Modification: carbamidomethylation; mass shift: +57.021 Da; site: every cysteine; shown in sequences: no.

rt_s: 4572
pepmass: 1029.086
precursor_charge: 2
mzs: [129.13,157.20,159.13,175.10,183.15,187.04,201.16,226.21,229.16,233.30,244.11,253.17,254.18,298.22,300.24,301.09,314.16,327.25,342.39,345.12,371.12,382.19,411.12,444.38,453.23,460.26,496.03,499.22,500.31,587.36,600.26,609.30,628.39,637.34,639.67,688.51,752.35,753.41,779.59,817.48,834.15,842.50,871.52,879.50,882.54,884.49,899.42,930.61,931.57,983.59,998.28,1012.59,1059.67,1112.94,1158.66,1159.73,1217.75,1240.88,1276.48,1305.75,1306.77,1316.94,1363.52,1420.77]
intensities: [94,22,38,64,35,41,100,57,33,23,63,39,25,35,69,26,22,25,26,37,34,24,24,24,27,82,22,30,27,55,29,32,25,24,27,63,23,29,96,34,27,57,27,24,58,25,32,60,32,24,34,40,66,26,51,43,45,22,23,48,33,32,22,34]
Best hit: VTDKPVTVSFTPVLIPTSR (very high, 99%)
Modifications: none; Chemical formula: C94H157N23O28; Calculated monoisotopic mass: 2056.1568 Da; Backbone bonds with an ion: 9 of 18; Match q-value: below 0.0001; Residues whose order the peaks leave open: V1-T2, P5-T7, S9-F10, P12-I15, P16-S18
Assignments:
- 175.10: y1
- 460.26: y4
- 882.54: y8
- 983.59: y9
- 1217.75: y11
- 609.30: y11++
- 1316.94: y12
- 871.52: y16++
- 201.16: b2
- 444.38: b4
- 157.20: y1-H2O
- 183.15: b2-H2O
- 298.22: b3-H2O
- 1158.66: b11-NH3
- 1159.73: b11-NH3 isotope

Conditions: This sample is of Mycolicibacterium smegmatis origin. Sample conditions: material: whole cells; medium: Middlebrook 7H9; time: mid-exponential phase (OD600 0.8); genotype: wild type. Enzymatic digestion was performed using trypsin. Tandem mass spectra were obtained on Orbitrap Fusion. Low-resolution MS/MS; allow 0.5 m/z on fragment masses.